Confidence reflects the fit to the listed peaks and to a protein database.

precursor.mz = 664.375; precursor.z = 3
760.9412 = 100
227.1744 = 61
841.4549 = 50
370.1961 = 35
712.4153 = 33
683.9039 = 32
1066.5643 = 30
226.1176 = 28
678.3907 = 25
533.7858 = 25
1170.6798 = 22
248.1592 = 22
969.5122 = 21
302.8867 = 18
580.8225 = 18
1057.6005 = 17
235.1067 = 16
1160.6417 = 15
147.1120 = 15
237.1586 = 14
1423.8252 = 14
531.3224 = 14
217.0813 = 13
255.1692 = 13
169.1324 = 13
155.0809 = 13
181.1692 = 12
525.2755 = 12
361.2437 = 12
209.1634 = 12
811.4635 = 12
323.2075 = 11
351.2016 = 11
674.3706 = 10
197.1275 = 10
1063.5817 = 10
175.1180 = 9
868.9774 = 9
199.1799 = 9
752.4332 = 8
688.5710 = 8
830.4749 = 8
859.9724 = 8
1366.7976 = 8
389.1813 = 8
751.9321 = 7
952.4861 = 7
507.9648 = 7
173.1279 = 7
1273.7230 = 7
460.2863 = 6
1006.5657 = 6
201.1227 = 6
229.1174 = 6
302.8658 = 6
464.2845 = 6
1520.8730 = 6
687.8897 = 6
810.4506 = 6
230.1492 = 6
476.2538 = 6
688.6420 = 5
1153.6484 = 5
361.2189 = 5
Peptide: [+42.0106]-VLDTPGPVLNLRPTDITK
Estimated probability: 0.80
Precursor neutral mass: 1990.103 Da
Peak identities: 147.1120 y1+, 155.0809 internal PG, 169.1324 internal PV-CO, 197.1275 internal PV, 201.1227 internal LD-CO, 217.0813 internal DT, 227.1744 a2+, 229.1174 internal LD, 230.1492 y2-H2O+, 237.1586 b2-H2O+, 248.1592 y2+, 255.1692 b2+, 351.2016 internal PGPV, 361.2437 y3+, 370.1961 b3+, 464.2845 internal PGPVL, 674.3706 y6+, 683.9039 y12++, 712.4153 y13++, 751.9321 y14-H2O++, 752.4332 y14-NH3++, 760.9412 y14++, 811.4635 y15++, 830.4749 y7+, 859.9724 y16-H2O++, 868.9774 y16++, 1057.6005 y9+, 1153.6484 y10-NH3+, 1170.6798 y10+, 1366.7976 y12+, 1423.8252 y13+, 1520.8730 y14+

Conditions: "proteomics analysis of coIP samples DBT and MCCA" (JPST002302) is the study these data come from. Source organism: Mus musculus. Protein cleavage by trypsin. The instrument in this experiment was Q Exactive; ions were fragmented by HCD.